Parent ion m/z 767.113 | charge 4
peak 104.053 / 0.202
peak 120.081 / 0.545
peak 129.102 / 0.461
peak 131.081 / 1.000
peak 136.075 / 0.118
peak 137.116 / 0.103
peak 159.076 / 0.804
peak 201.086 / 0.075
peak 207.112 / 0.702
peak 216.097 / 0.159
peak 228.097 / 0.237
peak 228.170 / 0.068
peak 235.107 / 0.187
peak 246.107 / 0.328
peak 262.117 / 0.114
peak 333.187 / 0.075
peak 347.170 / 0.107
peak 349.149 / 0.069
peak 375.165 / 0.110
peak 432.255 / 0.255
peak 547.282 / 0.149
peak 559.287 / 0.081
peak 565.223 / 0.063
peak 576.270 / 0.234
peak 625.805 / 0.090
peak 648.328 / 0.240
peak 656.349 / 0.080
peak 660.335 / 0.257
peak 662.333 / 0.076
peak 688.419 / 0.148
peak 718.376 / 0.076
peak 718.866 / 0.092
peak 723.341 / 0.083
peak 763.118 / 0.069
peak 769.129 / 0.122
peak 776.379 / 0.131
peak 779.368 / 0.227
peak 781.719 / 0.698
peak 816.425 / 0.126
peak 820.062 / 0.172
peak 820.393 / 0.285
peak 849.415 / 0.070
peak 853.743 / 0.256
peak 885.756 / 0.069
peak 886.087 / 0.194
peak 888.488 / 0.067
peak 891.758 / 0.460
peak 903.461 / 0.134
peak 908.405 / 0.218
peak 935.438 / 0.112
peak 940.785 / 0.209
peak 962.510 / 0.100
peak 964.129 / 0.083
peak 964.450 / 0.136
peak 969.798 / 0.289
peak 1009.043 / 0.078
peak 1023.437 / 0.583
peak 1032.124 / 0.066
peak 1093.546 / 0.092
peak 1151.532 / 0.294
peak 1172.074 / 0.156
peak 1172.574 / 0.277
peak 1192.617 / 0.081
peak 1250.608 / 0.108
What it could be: {"SASFNTDPYVREFGIMVKDEMTDVTGR": "99%"}
Formula: C132H205N35O45S2; Monoisotopic mass: 3064.4270 Da; Protein: Protein argonaute-2 (AGO2, Q9UKV8); Residues: 385-411; Protein's organism: Homo sapiens; Residues whose order the peaks leave open: S1-A2, P8-F13, G14-M16, T25-G26
Ion assignments: 104.053 [M immonium], 120.081 [F immonium], 131.081 [a2], 136.075 [Y immonium], 159.076 [b2], 207.112 [int. SF-CO], 216.097 [int. NT], 228.097 [b3-H2O], 228.170 [int. VK], 235.107 [int. SF], 246.107 [b3], 262.117 [int. FN], 333.187 [y3], 349.149 [int. SFN], 375.165 [b4-H2O], 432.255 [y4], 547.282 [y5], 576.270 [y10²⁺], 625.805 [y11²⁺], 648.328 [y6], 776.379 [y14²⁺], 779.368 [y7], 781.719 [y20³⁺], 820.062 [y21³⁺], 820.393 [y21³⁺ 13C], 853.743 [y22³⁺], 891.758 [y23³⁺], 908.405 [y8], 940.785 [y24³⁺], 964.450 [b26³⁺], 969.798 [y25³⁺], 1023.437 [y9], 1151.532 [y10], 1172.074 [y20²⁺], 1172.574 [y20²⁺ 13C], 1250.608 [y11]

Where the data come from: This sample is of Homo sapiens origin. Recorded for this sample: extract: whole proteome; method: triplex SILAC (light/medium/heavy), basic reversed-phase fractionation, Q Exactive; silac mix: light lenalidomide 1 uM, medium lenalidomide 10 uM, heavy DMSO; fraction: 11. For digestion, trypsin was used. Precursors were fragmented using HCD.